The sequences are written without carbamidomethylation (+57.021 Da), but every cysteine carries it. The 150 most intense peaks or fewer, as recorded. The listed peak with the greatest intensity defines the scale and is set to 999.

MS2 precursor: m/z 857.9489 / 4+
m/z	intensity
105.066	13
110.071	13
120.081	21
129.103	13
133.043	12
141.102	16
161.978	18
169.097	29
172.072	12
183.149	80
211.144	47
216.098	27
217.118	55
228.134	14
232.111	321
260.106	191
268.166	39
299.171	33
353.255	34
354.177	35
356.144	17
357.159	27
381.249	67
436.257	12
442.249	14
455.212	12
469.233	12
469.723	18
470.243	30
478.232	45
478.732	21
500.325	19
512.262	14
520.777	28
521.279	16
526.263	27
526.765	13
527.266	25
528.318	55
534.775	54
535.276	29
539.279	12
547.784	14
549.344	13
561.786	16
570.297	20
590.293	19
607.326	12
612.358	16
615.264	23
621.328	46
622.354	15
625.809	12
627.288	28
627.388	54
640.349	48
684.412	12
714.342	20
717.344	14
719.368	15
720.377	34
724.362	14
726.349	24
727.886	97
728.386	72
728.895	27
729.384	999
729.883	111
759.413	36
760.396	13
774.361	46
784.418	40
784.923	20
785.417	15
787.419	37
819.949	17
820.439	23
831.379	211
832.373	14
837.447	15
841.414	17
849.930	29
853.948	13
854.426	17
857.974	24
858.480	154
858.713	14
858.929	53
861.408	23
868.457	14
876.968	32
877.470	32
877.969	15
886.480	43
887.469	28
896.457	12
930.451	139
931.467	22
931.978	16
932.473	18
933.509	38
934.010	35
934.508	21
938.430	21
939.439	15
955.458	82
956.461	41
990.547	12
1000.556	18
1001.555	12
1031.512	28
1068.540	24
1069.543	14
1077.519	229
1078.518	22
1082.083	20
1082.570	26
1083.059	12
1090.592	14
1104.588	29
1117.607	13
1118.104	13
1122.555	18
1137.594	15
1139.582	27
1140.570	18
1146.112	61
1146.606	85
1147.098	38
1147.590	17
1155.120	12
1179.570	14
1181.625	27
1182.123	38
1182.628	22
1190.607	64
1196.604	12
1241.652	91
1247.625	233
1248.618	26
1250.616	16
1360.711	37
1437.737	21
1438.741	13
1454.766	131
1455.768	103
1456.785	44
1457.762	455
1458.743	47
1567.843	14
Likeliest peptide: TNDRPSIGNLAGANS(-h2o)LLNALPEEVIQHTFNLK
Reliability: outside chance, 35%
Precursor neutral mass: 3427.766 Da
Fragment annotation: y5 622.354; y6 759.413; y7 887.469; y8 1000.556; y12 1454.766; y12++ 727.886; y13 1567.843; y13++ 784.418; y14++ 819.949; y15++ 876.968; y16++ 933.509; b2 216.098; b8 841.414; b9 955.458; b9++ 478.232; b10 1068.540; b10++ 534.775; b11 1139.582; b11++ 570.297; b12 1196.604; y1-H2O 129.103; y12-NH3 1437.737; y12-NH3++ 719.368; y15-NH3++ 868.457; b9-NH3 938.430; b9-H2O++ 469.233; b9-NH3++ 469.723; b10-NH3++ 526.263; b11-NH3 1122.555; b11-NH3++ 561.786; b12-NH3 1179.570; b12-NH3++ 590.293; b13-NH3 1250.616; b13-NH3++ 625.809; b15-NH3++ 717.344; Imm-H 110.071; Imm-F 120.081; b9++ isotope 478.732; b10-NH3++ isotope 526.765; b10++ isotope 535.276; y12++ isotope 728.386; y13++ isotope 784.923; y15++ isotope 877.470; y15++ 2nd isotope 877.969; y16++ isotope 934.010; y16++ 2nd isotope 934.508; b9-NH3 isotope 939.439; b9 isotope 956.461; y8 isotope 1001.555; b10 isotope 1069.543; y12-NH3 isotope 1438.741; y12 isotope 1455.768

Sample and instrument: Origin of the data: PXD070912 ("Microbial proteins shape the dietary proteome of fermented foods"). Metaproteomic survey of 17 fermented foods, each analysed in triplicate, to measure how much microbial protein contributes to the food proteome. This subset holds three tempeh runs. Cleaved with trypsin. Fragmentation was carried out by HCD, with Orbitrap Exploris 480 as the instrument.